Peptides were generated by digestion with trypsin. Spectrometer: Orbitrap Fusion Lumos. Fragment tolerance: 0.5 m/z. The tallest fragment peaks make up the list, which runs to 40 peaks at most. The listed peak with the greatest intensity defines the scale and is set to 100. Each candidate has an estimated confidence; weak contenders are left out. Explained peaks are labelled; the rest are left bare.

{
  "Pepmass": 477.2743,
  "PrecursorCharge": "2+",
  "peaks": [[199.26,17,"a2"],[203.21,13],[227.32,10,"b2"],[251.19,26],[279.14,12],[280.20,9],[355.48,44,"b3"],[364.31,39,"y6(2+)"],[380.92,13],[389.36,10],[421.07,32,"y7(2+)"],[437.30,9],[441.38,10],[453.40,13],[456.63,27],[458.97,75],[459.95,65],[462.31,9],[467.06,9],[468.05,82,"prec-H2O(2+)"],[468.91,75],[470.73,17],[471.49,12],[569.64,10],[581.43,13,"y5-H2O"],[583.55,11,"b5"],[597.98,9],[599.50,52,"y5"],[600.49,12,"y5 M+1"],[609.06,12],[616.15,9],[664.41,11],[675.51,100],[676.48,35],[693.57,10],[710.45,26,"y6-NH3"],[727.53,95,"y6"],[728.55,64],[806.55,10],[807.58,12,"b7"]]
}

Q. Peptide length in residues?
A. 8 residues long.

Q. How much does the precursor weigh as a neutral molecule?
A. It comes to 952.534 Da, via (m/z − 1.00728) × 2.

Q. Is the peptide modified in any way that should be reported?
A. No reportable modification.

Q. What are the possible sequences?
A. ILQLDSHK
Certainty: 0.99
Could also be: none found

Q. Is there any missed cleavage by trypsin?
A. It has none.

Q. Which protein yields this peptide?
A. Proteasome subunit beta (SELMODRAFT_165201, D8QT24), residues 35 to 42.